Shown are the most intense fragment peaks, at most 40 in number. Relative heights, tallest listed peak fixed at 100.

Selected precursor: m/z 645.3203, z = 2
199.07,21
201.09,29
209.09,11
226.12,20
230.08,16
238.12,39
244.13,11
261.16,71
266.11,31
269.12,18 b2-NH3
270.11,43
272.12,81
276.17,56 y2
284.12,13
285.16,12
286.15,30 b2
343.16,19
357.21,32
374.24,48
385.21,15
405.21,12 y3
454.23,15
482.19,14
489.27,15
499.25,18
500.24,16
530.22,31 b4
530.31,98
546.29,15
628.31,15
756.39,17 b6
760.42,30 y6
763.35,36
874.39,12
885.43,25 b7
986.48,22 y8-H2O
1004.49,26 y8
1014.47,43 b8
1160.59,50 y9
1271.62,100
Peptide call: EREDLLEETR
Probability correct: 99%
Modified residues: none
Explained intensity: 29%
Cleavages seen: 6 of 9
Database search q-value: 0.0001
From protein: Protein MLP1 (MLP1, Q02455)
Location: 793-802
Taxon: Saccharomyces cerevisiae
Measured neutral mass: 1288.626 Da
Stretches of unproven order: E3-D4, T9-R10

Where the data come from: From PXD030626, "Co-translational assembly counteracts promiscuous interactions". Organism(s): Saccharomyces cerevisiae. Experimental condition: material: affinity pull-down eluate. Digest: trypsin. Analysis was carried out on Orbitrap Fusion Lumos. The peak lists were processed by MaxQuant, which moves fragments of known charge to their 1+ m/z.